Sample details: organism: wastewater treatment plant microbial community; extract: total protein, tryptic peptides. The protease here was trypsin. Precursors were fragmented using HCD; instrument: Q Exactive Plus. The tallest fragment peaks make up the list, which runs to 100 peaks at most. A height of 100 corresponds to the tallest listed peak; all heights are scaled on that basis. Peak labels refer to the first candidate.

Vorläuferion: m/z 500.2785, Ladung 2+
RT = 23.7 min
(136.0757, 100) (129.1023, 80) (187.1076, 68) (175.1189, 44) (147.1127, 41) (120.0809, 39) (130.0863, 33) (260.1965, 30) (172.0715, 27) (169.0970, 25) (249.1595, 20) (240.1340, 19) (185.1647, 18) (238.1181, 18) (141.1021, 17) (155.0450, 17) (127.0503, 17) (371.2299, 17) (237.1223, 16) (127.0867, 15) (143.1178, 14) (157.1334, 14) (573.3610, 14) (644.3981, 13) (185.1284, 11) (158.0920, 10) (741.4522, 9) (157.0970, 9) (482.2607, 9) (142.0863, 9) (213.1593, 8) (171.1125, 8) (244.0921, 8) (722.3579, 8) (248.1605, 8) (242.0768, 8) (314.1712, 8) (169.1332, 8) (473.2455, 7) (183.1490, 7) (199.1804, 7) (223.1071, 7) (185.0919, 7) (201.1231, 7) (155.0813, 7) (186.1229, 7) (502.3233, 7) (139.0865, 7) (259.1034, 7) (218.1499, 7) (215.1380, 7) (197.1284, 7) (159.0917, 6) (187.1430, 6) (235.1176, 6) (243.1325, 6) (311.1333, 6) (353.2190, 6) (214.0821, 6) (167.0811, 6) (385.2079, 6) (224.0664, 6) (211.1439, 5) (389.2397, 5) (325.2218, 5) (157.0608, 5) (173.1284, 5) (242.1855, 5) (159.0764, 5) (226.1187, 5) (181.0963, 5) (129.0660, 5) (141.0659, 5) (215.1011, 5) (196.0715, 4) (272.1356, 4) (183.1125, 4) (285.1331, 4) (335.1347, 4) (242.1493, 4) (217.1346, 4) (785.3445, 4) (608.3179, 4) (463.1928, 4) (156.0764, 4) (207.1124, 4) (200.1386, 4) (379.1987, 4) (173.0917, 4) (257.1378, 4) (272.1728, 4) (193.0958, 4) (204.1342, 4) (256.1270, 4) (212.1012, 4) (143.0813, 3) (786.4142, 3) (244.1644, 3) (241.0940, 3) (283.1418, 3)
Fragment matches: 129.1023 [y1-H2O], 147.1127 [y1], 130.0863 [y1-NH3], 260.1965 [y2], 172.0715 [b2], 240.1340 [PAA internal], 238.1181 [SPA-H2O internal], 155.0450 [b2-NH3], 371.2299 [y7^2], 573.3610 [y5], 644.3981 [y6], 741.4522 [y7], 482.2607 [PAAIE internal], 242.0768 [b3-NH3], 314.1712 [AIE internal], 502.3233 [y4], 259.1034 [b3], 353.2190 [PAAI internal], 385.2079 [AAIE internal], 389.2397 [y3], 242.1855 [y2-H2O], 256.1270 [SPA internal], 241.0940 [b3-H2O]
Peptide call: GNSPAAIELK
ID confidence: very strong, 99%
Formula: C43H74N12O15
Theoretical neutral mass: 998.5397 Da
Intensity explained: 33%
Order not fixed by the main ion series: G1-N2